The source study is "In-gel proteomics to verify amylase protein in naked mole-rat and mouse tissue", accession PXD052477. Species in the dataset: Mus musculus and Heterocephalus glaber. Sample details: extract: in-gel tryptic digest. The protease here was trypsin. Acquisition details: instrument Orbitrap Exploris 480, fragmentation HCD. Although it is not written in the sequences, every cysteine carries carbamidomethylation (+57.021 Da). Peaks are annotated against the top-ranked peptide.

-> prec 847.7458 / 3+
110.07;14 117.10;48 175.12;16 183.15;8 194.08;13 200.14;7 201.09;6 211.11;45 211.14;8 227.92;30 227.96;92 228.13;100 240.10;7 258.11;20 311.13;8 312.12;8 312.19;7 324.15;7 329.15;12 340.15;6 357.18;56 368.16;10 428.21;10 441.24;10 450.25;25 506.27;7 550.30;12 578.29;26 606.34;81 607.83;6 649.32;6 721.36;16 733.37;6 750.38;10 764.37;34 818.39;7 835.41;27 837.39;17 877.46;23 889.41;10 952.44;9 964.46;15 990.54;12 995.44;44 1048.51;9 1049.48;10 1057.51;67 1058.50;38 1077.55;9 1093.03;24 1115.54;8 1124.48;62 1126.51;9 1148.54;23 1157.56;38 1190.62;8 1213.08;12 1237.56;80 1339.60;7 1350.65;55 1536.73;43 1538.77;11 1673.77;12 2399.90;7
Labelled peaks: 175.12 -> y(1), 450.25 -> y(3), 606.34 -> y(5), 721.36 -> y(6), 835.41 -> y(7), 995.44 -> y(8), 1124.48 -> y(9), 1237.56 -> y(10), 1350.65 -> y(11), 1536.73 -> y(12), 1673.77 -> y(13), 837.39 -> y(13)++, 952.44 -> y(15)++, 1057.51 -> y(17)++, 1093.03 -> y(18)++, 1157.56 -> y(19)++, 228.13 -> b(2), 357.18 -> b(3), 428.21 -> b(4), 818.39 -> y(7)-NH3, 1048.51 -> y(17)-H2O++, 1148.54 -> y(19)-H2O++, 1213.08 -> y(20)-NH3++, 211.11 -> b(2)-NH3, 340.15 -> b(3)-NH3, 200.14 -> a(2), 183.15 -> PI-CO internal, 201.09 -> EA internal, 211.14 -> PI internal, 240.10 -> QE-H2O internal, 258.11 -> QE internal, 311.13 -> QEA-H2O internal, 312.19 -> PIT internal, 324.15 -> HW internal, 329.15 -> QEA internal, 368.16 -> TEH internal, 441.24 -> PITE internal, 578.29 -> PITEH internal, 764.37 -> PITEHW internal, 110.07 -> Imm-H
Likeliest peptide: VQEAPITEHWIIECNDGVFQR (confidence 0.99)
Mods: only the fixed ones
Precursor mass error: +1.5 ppm
Matched intensity: 72%
Bonds covered: 15 of 20
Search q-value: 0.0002
Precursor neutral mass: 2540.216 Da
Order not shown by the fragments: V1-Q2, P5-I6, T7-E8, G17-V18, F19-Q20